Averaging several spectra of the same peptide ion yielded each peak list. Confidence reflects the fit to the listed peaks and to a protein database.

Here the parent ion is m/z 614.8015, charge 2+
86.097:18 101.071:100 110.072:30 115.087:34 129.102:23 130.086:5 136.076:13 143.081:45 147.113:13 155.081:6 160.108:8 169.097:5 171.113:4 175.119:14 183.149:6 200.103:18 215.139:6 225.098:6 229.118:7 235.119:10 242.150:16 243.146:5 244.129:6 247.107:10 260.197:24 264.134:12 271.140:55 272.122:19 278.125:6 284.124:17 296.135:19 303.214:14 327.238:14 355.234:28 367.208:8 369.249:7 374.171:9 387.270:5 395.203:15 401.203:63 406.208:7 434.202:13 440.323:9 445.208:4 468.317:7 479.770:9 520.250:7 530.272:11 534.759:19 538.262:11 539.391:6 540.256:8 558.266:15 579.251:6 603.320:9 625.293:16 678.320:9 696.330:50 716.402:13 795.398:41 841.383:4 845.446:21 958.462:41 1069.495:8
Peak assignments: {"101.071": "imm Q", "110.072": "imm H", "115.087": "a2", "136.076": "imm Y", "143.081": "b2", "155.081": "int PG", "171.113": "int VA", "200.103": "int AQ", "225.098": "int SH", "229.118": "y2-H2O", "235.119": "int HP", "243.146": "a3", "271.140": "b3", "278.125": "int ASH-H2O", "284.124": "int PGE", "296.135": "int ASH", "395.203": "int VASH", "401.203": "y4", "406.208": "a4", "434.202": "b4", "520.250": "y5-H2O", "534.759": "y10-H2O++", "538.262": "y5", "625.293": "y6", "678.320": "y7-H2O", "696.330": "y7", "795.398": "y8", "958.462": "y9", "1069.495": "y10-NH3"}
Sequence: AAQYVASHPGEV, probability 99%
PTMs: none; Molecular formula: C54H81N15O18; Calculated mass: 1227.5884 Da; Intensity explained: 63%; Bonds covered: 7 of 11; Protein: Alkyl hydroperoxide reductase C (ahpC, P0AE08); Protein positions: 154-165; Order not fixed by the main ion series: P9-V12

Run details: The sample comes from Escherichia coli. Fragmentation: HCD.